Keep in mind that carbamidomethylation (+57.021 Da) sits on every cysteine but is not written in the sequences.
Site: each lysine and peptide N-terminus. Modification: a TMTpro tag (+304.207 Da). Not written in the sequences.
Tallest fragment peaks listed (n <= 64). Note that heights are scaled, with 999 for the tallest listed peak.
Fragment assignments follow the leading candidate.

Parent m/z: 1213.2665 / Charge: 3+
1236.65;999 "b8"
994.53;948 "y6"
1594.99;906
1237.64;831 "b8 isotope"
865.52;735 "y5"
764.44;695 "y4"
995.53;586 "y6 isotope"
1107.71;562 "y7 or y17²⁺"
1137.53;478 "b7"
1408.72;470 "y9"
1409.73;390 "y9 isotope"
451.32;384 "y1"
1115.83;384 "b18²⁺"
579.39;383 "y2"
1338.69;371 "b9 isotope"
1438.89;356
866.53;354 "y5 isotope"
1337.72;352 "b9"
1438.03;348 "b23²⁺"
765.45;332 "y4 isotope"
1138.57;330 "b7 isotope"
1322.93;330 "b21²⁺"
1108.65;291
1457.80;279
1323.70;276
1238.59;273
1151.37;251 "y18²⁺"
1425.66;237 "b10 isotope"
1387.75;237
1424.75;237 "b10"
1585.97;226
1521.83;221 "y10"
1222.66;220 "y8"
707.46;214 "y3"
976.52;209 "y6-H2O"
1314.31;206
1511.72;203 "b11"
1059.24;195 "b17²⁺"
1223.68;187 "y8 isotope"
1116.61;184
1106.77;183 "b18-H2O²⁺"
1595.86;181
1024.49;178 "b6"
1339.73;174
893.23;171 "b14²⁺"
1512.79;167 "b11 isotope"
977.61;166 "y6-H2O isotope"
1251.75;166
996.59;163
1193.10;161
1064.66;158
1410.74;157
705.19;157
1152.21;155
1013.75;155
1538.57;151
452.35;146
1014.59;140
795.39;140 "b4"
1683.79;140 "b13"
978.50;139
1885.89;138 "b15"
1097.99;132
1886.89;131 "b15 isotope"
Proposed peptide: FLDDNN[+0.9840]IVTSSGDTTCALWDIETGQQK [possible]; else FLDDN[+0.9840]NIVTSSGDTTCALWDIETGQQK [possible]
Positional isomers that this scan does not fully resolve.
Precursor neutral mass: 3636.778 Da

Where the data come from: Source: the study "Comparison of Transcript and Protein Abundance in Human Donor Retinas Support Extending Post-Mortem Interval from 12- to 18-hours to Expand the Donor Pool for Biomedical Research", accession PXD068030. The sample material stems from Homo sapiens. Conditions of this sample: material: retina (macular punch inferior to fovea); mixed in multiplex: post-mortem interval 12 h and 18 h, 7 donors; fraction: high pH fraction 26% acetonitrile. Peptides were generated by digestion with trypsin. The instrument in this experiment was Orbitrap Eclipse; ions were fragmented by CID. Fragment masses are of low resolution, good to about 0.5 m/z.